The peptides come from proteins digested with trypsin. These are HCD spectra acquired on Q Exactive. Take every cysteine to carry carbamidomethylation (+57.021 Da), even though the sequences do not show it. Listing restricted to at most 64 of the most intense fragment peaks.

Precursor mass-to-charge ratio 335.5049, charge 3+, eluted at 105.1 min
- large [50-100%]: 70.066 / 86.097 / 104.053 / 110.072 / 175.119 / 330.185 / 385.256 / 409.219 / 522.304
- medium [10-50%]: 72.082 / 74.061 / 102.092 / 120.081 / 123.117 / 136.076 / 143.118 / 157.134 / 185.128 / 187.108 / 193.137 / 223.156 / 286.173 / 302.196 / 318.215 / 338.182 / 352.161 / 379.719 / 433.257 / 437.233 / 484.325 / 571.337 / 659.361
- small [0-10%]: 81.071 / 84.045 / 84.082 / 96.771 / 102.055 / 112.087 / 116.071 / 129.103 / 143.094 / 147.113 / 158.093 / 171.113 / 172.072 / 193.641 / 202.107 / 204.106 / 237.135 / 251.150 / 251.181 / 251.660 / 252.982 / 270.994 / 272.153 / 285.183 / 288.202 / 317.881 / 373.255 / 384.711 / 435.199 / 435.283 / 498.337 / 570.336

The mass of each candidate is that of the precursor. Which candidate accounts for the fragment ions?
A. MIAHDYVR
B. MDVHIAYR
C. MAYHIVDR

The answer is MDVHIAYR, option B. Ion types: b and y; matched: 2 for A, 8 for B and 2 for C.

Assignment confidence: firm, 99%
Peak labels: 86.097 [Imm-L/I]; 330.185 [y5 2+]; 104.053 [Imm-M]; 110.072 [Imm-H]; 409.219 [y3]; 522.304 [y4]; 175.119 [y1]; 72.082 [Imm-V]; 157.134 [internal-IA-CO]; 185.128 [internal-IA]; 352.161 [internal-DVH]; 437.233 [y7 2+]; 136.076 [Imm-Y]; 659.361 [y5]; 338.182 [y2]; 223.156 [internal-HI-CO]; 379.719 [y6 2+]; 237.135 [internal-VH]; 251.150 [internal-HI]; 158.093 [y1-NH3]; 112.087 [Imm-R-NH3]